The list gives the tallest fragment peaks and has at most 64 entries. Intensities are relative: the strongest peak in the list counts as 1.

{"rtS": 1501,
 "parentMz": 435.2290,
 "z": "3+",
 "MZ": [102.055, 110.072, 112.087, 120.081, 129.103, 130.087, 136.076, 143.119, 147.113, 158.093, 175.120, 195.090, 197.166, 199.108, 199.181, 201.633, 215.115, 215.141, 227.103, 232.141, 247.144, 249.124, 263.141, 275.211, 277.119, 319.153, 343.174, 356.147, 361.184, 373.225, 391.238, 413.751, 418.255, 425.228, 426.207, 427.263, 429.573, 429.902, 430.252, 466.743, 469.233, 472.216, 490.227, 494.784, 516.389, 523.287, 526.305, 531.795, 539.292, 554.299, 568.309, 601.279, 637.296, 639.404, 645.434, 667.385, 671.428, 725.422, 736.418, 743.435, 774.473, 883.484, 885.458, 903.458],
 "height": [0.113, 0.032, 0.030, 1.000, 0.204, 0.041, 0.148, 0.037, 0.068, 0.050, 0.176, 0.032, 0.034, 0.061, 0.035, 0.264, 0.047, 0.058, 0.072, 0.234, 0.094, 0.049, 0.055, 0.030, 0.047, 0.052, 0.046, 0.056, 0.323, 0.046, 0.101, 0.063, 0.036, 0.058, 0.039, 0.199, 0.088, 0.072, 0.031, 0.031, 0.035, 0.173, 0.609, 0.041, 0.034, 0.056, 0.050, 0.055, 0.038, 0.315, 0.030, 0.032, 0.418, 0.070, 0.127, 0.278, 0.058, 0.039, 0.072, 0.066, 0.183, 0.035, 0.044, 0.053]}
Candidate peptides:
1. KYVYLFEEGR - 99%
Mods: none
Chemical formula: C62H90N14O17
Precursor mass error: +3.3 ppm
Share of listed intensity explained: 62%
Backbone bonds with an ion: 7 of 9
From protein: Pyruvate, phosphate dikinase (SAMN02745219_00017, A0A1M6A5N3)
Residues: 5-14
Measured neutral mass: 1302.665 Da
Stretches of unproven order: K1-V3
Peak identities:
ion	m/z
imm E	102.06
imm R-NH3	112.09
imm F	120.08
imm Y	136.08
y1-NH3	158.09
y1	175.12
y2-NH3	215.12
y2	232.14
internal-FE-CO	249.12
internal-YV	263.14
internal-FE	277.12
y5(2+)	319.15
y3-H2O	343.17
y3	361.18
b3-H2O	373.23
b3	391.24
internal-YVY	426.21
y4-H2O	472.22
y4	490.23
a4	526.31
internal-YVYL	539.29
b4	554.30
y5	637.30
b5	667.39

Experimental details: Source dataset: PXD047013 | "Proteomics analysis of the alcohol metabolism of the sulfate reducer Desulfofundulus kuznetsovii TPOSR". The sample is from Desulfofundulus sp. TPOSR. Sample conditions: strain: TPOSR (DSM 110707); genome: GCF_011393055.1; material: cells; treatment: lactate (20 mM) as electron donor; time: mid-exponential phase. Digested with trypsin. Fragmentation by HCD; spectra measured on Orbitrap Exploris 480.